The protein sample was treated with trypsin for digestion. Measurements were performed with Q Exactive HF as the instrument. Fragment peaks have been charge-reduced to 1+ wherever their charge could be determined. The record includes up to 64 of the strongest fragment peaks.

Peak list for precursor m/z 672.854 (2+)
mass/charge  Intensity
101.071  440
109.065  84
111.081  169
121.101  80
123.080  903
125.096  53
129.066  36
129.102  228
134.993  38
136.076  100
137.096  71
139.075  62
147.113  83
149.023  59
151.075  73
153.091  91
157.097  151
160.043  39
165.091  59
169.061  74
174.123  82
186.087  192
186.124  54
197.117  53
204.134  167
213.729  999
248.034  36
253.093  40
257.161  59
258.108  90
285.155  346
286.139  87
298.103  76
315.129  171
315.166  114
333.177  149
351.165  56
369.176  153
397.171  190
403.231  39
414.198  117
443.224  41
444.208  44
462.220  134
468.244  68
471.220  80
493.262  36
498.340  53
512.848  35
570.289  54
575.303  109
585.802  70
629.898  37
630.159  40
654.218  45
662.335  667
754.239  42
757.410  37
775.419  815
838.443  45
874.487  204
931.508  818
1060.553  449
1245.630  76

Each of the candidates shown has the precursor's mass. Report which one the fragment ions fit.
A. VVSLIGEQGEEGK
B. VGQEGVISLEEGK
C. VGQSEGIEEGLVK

Result: B, VGQEGVISLEEGK. b and y ion matches: 5 for A, 16 for B and 5 for C.

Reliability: 0.99
Ion assignments:
- immonium Q, 101.07
- a2, 129.10
- y1, 147.11
- b2, 157.10
- int GQ, 186.09
- y2-18, 186.12
- y2, 204.13
- a3, 257.16
- int QE, 258.11
- b3, 285.16
- int EGV, 286.14
- int GQE, 315.13
- y3-18, 315.17
- y3, 333.18
- b4-17, 397.17
- b4, 414.20
- a5, 443.22
- y4-18, 444.21
- y4, 462.22
- b5, 471.22
- b6, 570.29
- y5, 575.30
- y11-18^2+, 585.80
- y6, 662.34
- y7-18, 757.41
- y7, 775.42
- y8, 874.49
- y9, 931.51
- y10, 1060.55
- y12, 1245.63